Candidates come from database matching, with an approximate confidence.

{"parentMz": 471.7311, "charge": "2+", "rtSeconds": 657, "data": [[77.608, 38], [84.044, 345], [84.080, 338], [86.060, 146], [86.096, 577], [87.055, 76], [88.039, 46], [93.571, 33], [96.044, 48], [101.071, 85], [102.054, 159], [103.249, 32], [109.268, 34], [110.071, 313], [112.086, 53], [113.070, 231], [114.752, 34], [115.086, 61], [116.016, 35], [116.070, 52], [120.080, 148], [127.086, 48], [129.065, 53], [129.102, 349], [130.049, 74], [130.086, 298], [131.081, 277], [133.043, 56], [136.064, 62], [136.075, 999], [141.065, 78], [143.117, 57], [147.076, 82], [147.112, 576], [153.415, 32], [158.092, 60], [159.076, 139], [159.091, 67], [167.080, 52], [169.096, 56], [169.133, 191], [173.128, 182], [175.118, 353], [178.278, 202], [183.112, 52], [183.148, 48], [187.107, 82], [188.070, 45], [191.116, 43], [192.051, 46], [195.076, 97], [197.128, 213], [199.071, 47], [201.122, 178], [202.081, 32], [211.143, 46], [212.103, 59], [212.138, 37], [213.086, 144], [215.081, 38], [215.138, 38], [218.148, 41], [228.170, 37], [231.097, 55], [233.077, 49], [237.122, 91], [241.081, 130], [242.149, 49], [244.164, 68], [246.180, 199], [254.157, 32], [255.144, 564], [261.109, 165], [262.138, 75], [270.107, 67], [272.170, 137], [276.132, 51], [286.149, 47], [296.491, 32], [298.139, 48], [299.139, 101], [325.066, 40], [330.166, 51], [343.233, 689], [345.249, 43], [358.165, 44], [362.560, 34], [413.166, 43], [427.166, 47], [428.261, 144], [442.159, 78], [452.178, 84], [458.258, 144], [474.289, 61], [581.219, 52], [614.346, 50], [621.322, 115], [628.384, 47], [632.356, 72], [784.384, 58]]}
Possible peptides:
#1 GTYYDPVK - confident, 99%
Modifications: none
Formula: C44H63N9O14
Precursor mass error: -1.9 ppm
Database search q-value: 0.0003
Protein: Latent-transforming growth factor beta-binding protein 1 (LTBP1, Q14766)
Location: 1455-1462
Species: Homo sapiens
Precursor neutral mass: 941.448 Da
Specificity: one end was not made by the enzyme
Interpreted peaks:
* 147.11 = y1 +K
* 246.18 = y2 +V
* 343.23 = y3 +P
* 458.26 = y4 +D
* 621.32 = y5 +Y
* 784.38 = y6 +Y
* 159.08 = b2 +GT
* 129.10 = y1-H2O
* 130.09 = y1-NH3
* 228.17 = y2-H2O
* 141.07 = b2-H2O
* 131.08 = a2
* 442.16 = YYD internal
* 84.08 = imm(K-NH3)
* 88.04 = imm(D)
* 136.08 = imm(Y)

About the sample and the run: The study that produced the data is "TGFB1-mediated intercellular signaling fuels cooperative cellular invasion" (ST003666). Sample species: Homo sapiens. Sample conditions: material: conditioned medium; strain: follower subpopulation. The proteins underwent trypsin digestion. Fragmentation by HCD; spectra measured on Thermo Orbitrap Fusion Lumos Tribrid.